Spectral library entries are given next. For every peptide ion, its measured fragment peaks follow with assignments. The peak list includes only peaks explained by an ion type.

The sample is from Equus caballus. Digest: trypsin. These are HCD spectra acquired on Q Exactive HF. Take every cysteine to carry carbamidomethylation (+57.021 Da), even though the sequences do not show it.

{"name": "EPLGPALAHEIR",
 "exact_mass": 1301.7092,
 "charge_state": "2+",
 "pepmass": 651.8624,
 "Mz": [175.119, 199.108, 209.092, 226.119, 227.103, 288.203, 322.178, 379.198, 417.248, 453.762, 476.251, 482.273, 538.816, 547.289, 554.306, 587.341, 625.343, 642.857, 738.428, 809.463, 906.515, 963.538, 1076.625],
 "rel": [231, 180, 151, 116, 108, 335, 116, 358, 138, 528, 207, 553, 143, 287, 411, 218, 777, 999, 517, 224, 884, 898, 357],
 "label": ["y1", "a2", "b2-H2O", "int. GPA", "b2", "y2", "b3-H2O", "b4-H2O", "y3", "y8++", "b5-H2O", "y9++", "y10++", "b6-H2O", "y4", "y11++", "y5", "precursor-H2O++", "y6", "y7", "y8", "y9", "y10"]}
Estimated probability: 99%

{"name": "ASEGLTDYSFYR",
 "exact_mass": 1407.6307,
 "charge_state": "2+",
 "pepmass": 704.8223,
 "Mz": [159.075, 171.112, 175.119, 187.071, 189.086, 199.072, 215.138, 217.082, 270.108, 274.103, 327.128, 338.179, 345.140, 440.213, 485.252, 572.281, 735.346, 850.373, 951.421, 1064.509, 1121.527, 1232.546, 1250.574],
 "rel": [163, 42, 140, 90, 55, 74, 48, 81, 106, 116, 77, 77, 111, 46, 80, 195, 440, 395, 999, 148, 487, 37, 106],
 "label": ["b2", "int. GL", "y1", "int. EG", "int. SE-CO", "int. SE-H2O", "int. LT", "int. SE", "b3-H2O", "int. SEG", "b4-H2O", "y2", "b4", "b5-H2O", "y3", "y4", "y5", "y6", "y7", "y8", "y9", "y10-H2O", "y10"]}
Estimated probability: 99%